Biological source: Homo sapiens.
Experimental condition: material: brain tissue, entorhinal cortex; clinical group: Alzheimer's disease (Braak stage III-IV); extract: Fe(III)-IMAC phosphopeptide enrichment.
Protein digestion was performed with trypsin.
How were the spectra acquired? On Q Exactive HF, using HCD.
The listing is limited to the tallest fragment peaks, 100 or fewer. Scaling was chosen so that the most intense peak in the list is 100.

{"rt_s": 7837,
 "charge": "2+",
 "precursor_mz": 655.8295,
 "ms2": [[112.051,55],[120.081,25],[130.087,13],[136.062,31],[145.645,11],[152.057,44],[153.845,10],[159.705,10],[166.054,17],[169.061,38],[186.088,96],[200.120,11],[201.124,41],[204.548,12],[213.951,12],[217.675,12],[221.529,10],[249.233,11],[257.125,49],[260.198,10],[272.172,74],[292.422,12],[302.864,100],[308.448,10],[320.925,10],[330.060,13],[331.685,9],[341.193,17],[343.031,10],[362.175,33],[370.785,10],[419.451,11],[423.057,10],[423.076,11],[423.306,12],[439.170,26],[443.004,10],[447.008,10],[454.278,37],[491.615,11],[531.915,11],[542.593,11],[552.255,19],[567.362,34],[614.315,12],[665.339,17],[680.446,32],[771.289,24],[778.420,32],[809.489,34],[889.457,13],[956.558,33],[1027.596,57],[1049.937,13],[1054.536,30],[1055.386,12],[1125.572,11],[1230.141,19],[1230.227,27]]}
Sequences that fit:
- GQAFELILS[Phospho]PR	secure, 99%
Formula: C56H92N15O19P
Calculated monoisotopic mass: 1309.6432 Da
Precursor mass error: +1.0 ppm
Share of listed intensity explained: 48%
Cleavages seen: 7 of 10
Protein match: Stathmin (STMN1, P16949)
Location: 17-27
Taxon: Homo sapiens
Fragment assignments:
y2 272.172
y3 439.170
y4 552.255
y5 665.339
y6 778.420
y8 1054.536
y9 1125.572
b2 186.088
b3 257.125
y3-H3PO4 341.193
y4-H3PO4 454.278
y5-H3PO4 567.362
y6-H3PO4 680.446
y7-H3PO4 809.489
y7-H2O 889.457
y8-H3PO4 956.558
y9-H3PO4 1027.596
b2-NH3 169.061
Imm-F 120.081